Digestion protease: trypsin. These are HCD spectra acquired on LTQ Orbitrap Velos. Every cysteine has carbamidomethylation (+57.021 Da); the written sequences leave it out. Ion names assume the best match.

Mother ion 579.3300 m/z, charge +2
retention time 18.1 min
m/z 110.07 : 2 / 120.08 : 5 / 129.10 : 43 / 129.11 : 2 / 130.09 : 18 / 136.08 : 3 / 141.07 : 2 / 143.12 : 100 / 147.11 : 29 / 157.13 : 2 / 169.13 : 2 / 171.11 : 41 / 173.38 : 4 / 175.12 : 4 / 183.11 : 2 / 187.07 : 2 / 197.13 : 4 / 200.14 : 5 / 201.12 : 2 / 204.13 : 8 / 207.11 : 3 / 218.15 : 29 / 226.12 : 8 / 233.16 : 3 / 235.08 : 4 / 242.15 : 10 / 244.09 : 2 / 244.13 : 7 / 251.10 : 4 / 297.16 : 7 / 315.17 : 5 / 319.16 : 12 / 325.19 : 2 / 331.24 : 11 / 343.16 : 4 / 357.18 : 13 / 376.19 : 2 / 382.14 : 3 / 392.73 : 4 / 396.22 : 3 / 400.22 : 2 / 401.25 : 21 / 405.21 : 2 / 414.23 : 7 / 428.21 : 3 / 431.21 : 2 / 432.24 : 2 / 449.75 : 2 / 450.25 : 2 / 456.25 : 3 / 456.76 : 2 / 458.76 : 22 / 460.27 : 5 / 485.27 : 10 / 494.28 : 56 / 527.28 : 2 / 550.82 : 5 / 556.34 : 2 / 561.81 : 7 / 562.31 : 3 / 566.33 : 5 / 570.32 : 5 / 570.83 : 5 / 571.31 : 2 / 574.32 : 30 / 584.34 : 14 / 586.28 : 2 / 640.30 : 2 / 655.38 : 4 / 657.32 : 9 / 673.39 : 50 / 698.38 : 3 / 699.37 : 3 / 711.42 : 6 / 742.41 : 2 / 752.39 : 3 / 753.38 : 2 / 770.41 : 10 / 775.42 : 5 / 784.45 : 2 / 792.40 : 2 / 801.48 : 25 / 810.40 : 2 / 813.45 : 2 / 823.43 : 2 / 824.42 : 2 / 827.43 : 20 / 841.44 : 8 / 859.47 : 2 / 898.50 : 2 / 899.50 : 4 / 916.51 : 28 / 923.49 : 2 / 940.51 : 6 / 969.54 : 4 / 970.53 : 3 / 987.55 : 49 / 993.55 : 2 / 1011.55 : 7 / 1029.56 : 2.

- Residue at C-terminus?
  It is lysine (K).

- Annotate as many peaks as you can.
  147.11 [y1 +K]; 218.15 [y2 +A]; 331.24 [y3 +L]; 460.27 [y4 +E]; 574.32 [y5 +N]; 916.51 [y8 +TLQ]; 458.76 [y8^2+]; 242.15 [b2 +LQ]; 584.34 [b5 +TLQ]; 698.38 [b6 +N]; 827.43 [b7 +E]; 940.51 [b8 +L]; 1011.55 [b9 +A]; 129.10 [y1-H2O]; 130.09 [y1-NH3]; 200.14 [y2-H2O]; 201.12 [y2-NH3]; 898.50 [y8-H2O]; 449.75 [y8-H2O^2+]; 450.25 [y8-NH3^2+]; 325.19 [b3-H2O]; 566.33 [b5-H2O]; 810.40 [b7-NH3]; 923.49 [b8-NH3]; 993.55 [b9-H2O]; 570.32 [p-H2O^2+]; 357.18 [int NEL]; 570.83 [p-H2O^2+ isotope]

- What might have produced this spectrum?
  LQTLQNELAK
How sure: firm, 98%